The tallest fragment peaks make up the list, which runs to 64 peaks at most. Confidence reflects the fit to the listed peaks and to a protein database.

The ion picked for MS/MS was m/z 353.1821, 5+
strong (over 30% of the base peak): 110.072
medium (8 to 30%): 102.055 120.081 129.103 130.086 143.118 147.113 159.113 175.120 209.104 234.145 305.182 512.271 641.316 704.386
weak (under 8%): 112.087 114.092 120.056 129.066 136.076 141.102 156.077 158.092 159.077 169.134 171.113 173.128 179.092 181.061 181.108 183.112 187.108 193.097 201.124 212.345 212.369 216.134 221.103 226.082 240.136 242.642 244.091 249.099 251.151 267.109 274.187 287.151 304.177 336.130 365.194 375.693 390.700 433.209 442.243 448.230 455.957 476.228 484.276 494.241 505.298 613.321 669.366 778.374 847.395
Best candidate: FRAHEHSVENLHASK
Assignment confidence: 99%
Other candidates: none close
Molecular formula: C76H116N26O23 | Mass error: +2.0 ppm | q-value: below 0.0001 | Observed mass: 1760.874 Da
Peak annotations:
102.055: imm. E
110.072: imm. H
112.087: imm. R-NH3
120.081: imm. F
129.103: y1-H2O
130.086: y1-NH3
147.113: y1
159.077: AS internal
159.113: SV-CO internal
181.108: AH-CO internal
187.108: SV internal
209.104: AH internal
216.134: y2-H2O
226.082: EN-H2O internal
234.145: y2
244.091: EN internal
249.099: HE-H2O internal
251.151: LH internal
267.109: HE internal
287.151: b2-NH3
304.177: b2
305.182: y3
365.194: NLH internal
390.700: y7-H2O^2+
433.209: b7^2+
442.243: y4
484.276: a4
512.271: b4
613.321: a5
641.316: b5
669.366: y6
778.374: b6
847.395: b7-H2O

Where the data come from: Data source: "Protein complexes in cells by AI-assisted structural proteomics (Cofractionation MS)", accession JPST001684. Derived from Bacillus subtilis subsp. subtilis str. 168. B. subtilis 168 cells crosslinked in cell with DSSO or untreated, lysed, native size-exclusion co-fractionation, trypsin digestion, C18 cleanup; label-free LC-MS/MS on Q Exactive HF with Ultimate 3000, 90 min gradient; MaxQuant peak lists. Sample conditions: strain: 168. Digest: trypsin.